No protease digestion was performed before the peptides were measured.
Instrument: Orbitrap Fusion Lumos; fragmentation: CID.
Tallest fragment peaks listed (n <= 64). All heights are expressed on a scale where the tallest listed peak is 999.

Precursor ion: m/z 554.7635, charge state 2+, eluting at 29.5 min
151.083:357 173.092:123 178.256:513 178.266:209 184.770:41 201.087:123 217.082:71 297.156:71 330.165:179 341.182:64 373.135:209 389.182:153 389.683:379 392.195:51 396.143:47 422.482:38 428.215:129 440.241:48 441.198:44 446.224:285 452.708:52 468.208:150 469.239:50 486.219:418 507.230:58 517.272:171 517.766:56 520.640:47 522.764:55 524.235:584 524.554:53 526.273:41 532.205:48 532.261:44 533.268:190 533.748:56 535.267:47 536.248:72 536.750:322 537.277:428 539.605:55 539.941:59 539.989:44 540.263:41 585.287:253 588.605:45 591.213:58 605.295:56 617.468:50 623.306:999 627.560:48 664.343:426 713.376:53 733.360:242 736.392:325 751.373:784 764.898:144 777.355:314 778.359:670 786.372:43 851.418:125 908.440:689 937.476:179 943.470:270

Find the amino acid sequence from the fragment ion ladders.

Given a precursor m/z of 554.7635 and a charge of 2+, the neutral mass equals 1107.512 Da.

y ladder, read from the C-terminal end, beginning with water plus a proton (19.018):
y? 396.143: +377.125 = residues not identified by this step
y? 524.235: +128.092 = K
y? 623.306: +99.071 = V
y? 736.392: +113.086 = L/I
y? 851.418: +115.026 = D
y? 908.440: +57.022 = G
The gap from the last y ion to the whole peptide (MH+) is 200.08, which corresponds to possibly A + E, or C + P (order not shown)

b series (read from the N-terminus; start 1.007, a proton):
b2 201.087: +200.080 = possibly A + E, or C + P (order not shown)
b4 373.135: +172.048 = possibly D + G (order not shown)
b5 486.219: +113.084 = L/I
b6 585.287: +99.068 = V
b7 713.376: +128.089 = K
b9 943.470: +230.094 = possibly E + T, or M + V (order not shown)
The gap from the last b ion to the whole peptide (MH+, less water) is 147.04, which corresponds to M(+15.99)

Result: <gap 200.080>GDLVK<gap 230.094>M(+15.99), incomplete where a mass is shown. Any L could be I.

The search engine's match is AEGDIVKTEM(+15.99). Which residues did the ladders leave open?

Gap 200.080 -> AE (200.080)
Gap 230.094 -> TE (230.090)
Total: 1107.512 Da calculated, 1107.512 Da from the precursor.

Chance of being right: 99%
Fragment assignments: a2+ (173.092), b2+ (201.087), b4+ (373.135), y3+ (396.143), b5-H2O+ (468.208), b5+ (486.219), parent-CH4SO++ (522.764), y4+ (524.235), b6+ (585.287), y5-H2O+ (605.295), y5+ (623.306), b7+ (713.376), y6+ (736.392), y7+ (851.418), y8+ (908.440), b9+ (943.470)